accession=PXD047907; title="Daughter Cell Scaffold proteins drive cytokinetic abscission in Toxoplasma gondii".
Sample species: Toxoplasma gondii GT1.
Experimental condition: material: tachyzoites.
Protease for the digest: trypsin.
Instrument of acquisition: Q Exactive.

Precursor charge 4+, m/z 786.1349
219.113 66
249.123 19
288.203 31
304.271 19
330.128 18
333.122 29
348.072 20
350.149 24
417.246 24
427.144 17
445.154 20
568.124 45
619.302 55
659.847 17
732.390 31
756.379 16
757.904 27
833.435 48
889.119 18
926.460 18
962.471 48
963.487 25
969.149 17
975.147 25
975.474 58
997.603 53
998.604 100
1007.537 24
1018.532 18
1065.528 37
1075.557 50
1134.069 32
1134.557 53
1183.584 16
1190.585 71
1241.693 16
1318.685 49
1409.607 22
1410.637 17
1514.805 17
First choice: AFEEADIVHSEGEVNPVKDLETISDELR (high, 99%)
PTMs: none
Theoretical neutral mass: 3140.5150 Da
Mass error: -1.4 ppm
Bonds covered: 15 of 27
Protein: Obg-like ATPase 1 (TGGT1_214350, A0A125YQA5)
Residues: 125-152
Species: Toxoplasma gondii
Neutral mass: 3140.510 Da
Residues whose order the peaks leave open: A1-F2, A5-I7, S10-N15, P16-V17, S24-D25, L27-R28
Assignments: 288.203 y2, 417.246 y3, 619.302 y5, 732.390 y6, 833.435 y7, 962.471 y8, 1075.557 y9, 1190.585 y10, 1318.685 y11, 659.847 y11++, 1514.805 y13, 757.904 y13++, 1065.528 y19++, 1134.069 y20++, 756.379 y20+++, 1183.584 y21++, 889.119 y24+++, 975.147 y26+++, 219.113 b2, 330.128 internal EEA, 445.154 internal EEAD, 975.474 y26+++ 13C